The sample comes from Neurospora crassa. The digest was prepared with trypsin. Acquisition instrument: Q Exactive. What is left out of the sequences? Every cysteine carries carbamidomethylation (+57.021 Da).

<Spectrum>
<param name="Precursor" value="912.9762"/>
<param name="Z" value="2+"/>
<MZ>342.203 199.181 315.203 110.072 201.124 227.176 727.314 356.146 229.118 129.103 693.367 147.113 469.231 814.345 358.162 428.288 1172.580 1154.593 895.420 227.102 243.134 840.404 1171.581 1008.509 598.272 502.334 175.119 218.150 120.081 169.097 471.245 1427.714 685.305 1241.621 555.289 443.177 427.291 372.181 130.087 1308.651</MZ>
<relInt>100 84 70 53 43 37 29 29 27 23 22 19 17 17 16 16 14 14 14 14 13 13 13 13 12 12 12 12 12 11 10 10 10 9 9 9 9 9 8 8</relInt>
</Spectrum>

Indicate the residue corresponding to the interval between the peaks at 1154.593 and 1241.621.
The distance between the peaks is 87.028, which fits the residue mass of serine (S), 87.032.

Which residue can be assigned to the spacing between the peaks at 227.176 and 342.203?
The two peaks differ by 115.027; this matches aspartate (D), residue mass 115.027.

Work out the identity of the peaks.
y1 = 147.11 | y2 = 218.15 | y3 = 315.20 | y4 = 428.29 | y10 = 1154.59 | y11 = 1241.62 | b2 = 227.18 | b3 = 342.20 | y1-H2O = 129.10 | y1-NH3 = 130.09 | y2-NH3 = 201.12 | a2 = 199.18 | int PA = 169.10 | int PE = 227.10 | int ID = 229.12 | int IE = 243.13 | int PEE = 356.15 | int DIE = 358.16 | int ESPE = 443.18 | int PEEL = 469.23 | int IDIE = 471.25 | int PEELE = 598.27 | int PEELEE = 727.31

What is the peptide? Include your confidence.
IIDIESPEELEEIPAK (0.99)